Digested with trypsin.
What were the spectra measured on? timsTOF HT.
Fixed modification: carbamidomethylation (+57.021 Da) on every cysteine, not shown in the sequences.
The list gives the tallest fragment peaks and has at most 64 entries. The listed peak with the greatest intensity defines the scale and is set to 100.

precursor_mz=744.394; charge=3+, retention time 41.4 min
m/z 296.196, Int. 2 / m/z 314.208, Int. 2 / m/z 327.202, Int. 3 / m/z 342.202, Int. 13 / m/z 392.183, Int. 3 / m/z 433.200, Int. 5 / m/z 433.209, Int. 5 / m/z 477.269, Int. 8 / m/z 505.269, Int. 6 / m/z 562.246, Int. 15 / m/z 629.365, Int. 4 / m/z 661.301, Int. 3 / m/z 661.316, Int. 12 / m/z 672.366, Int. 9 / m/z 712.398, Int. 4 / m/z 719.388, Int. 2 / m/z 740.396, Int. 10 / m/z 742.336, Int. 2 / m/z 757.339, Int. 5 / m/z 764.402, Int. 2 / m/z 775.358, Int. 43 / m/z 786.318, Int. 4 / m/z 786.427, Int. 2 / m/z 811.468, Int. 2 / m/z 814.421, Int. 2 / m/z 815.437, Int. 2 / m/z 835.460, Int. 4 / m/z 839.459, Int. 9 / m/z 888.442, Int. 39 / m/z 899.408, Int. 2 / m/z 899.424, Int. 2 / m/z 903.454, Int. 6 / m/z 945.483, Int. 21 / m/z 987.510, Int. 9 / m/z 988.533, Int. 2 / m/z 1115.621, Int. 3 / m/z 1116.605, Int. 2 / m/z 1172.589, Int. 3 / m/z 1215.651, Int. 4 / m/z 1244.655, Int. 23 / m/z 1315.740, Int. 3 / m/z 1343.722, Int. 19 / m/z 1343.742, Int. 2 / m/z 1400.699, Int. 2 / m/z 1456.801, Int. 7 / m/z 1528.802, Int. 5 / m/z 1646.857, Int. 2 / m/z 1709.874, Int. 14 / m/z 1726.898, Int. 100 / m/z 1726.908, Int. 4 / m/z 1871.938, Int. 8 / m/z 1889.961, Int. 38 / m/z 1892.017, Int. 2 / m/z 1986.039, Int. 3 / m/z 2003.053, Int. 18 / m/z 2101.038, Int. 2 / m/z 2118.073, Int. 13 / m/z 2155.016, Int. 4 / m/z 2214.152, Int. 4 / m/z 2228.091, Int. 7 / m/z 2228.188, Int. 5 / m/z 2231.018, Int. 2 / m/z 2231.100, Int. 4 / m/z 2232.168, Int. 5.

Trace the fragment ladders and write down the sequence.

Precursor m/z 744.394 at 3+ works out to 2230.160 Da neutral mass.

y series (read from the C-terminus; start 19.018, water plus a proton):
y? 433.200: +414.182 = a stretch of undetermined residues
y? 562.246: +129.046 = E
y? 661.316: +99.070 = V
y? 775.358: +114.042 = N
y? 888.442: +113.084 = L/I
y? 987.510: +99.068 = V
y? 1172.589: +185.079 = perhaps A + N, or G + Q (order unknown)
y? 1400.699: +228.110 = perhaps D + L/I, or E + V, or M + P (order unknown)
y? 1528.802: +128.103 = K
y? 1726.898: +198.096 = perhaps P + T (order unknown)
y? 1889.961: +163.063 = Y
y? 2003.053: +113.092 = L/I
y? 2118.073: +115.020 = D
Last y ion to whole peptide (MH+): 113.09 = L/I

From a start of one proton (1.007), the b ions read from the N-terminal end:
b? 342.202: +341.195 = a stretch of undetermined residues
b? 505.269: +163.067 = Y
b? 1116.605: +611.336 = a stretch of undetermined residues
b? 1244.655: +128.050 = Q
b? 1343.722: +99.067 = V
b? 1456.801: +113.079 = L/I

From b 1116.605, y 1172.589 and the neutral mass: 57.02 = G

That gives LDLY{198.096}K{228.110}GQVLNVE{414.182}; these steps do not settle the rest. Read L as L or I.

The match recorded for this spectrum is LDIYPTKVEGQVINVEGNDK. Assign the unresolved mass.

Gap 198.096 -> PT (198.100)
Gap 228.110 -> VE (228.111)
Gap 414.182 -> GNDK (414.186)
Calculated mass 2230.148 Da; observed 2230.160 Da.

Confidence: firm, 99%
Explained peaks: 314.21 is a3, 327.20 is internal PTK, 342.20 is b3, 392.18 is internal DIY, 433.20 is y4, 477.27 is a4, 505.27 is b4, 562.25 is y5, 661.32 is y6, 672.37 is b12++, 757.34 is y7-H2O, 775.36 is y7, 815.44 is y15++, 835.46 is b15++, 888.44 is y8, 945.48 is y17++, 987.51 is y9, 1116.61 is b10, 1172.59 is y11, 1244.66 is b11, 1343.72 is b12, 1400.70 is y13, 1456.80 is b13, 1528.80 is y14, 1709.87 is y16-NH3, 1726.90 is y16, 1871.94 is y17-H2O, 1889.96 is y17, 1986.04 is y18-NH3, 2003.05 is y18, 2101.04 is y19-NH3, 2118.07 is y19